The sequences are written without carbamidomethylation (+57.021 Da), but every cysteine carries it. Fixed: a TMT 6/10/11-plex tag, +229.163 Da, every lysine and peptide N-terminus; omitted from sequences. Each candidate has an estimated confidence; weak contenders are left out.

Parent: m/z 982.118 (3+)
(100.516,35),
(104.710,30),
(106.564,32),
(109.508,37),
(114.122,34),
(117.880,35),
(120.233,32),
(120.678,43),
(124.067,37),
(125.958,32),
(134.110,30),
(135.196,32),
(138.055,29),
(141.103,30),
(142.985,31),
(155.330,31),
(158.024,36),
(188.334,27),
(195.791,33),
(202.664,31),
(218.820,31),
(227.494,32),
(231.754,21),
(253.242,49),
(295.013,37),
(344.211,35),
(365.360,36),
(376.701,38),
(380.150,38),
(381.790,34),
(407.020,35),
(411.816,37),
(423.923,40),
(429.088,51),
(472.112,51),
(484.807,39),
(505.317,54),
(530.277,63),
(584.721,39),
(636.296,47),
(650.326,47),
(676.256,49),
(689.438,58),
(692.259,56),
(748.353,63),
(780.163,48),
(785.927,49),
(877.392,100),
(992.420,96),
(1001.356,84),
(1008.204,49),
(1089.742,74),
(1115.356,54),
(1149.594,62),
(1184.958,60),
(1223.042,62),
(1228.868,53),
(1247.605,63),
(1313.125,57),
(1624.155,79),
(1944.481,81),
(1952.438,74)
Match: NADMSEDM(ox)QQDAVDCATQALEK
Estimated probability: 90%
Elemental formula: C112[13C]8H196N30[15N]2O47S3
Calculated mass: 2943.3302 Da
Share of listed intensity explained: 18%
Bond coverage: 7 of 21
Precursor neutral mass: 2943.332 Da
What each peak is: 344.21 -> b(1), 505.32 -> y(2), 530.28 -> b(3), 689.44 -> y(4), 748.35 -> b(5), 877.39 -> b(6), 992.42 -> b(7), 1247.61 -> y(9)-17

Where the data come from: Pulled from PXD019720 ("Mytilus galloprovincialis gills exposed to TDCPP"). Organism(s): Mytilus galloprovincialis. Conditions of this sample: run type: fraction series; material: gills; mixed conditions: control, solvent control (acetone) and TDCPP 10 µg/L at 7 and 28 days; extract: high pH reversed-phase peptide fraction; fraction: fraction 2. Cleavage enzyme: trypsin. These spectra were measured on LTQ Orbitrap Elite.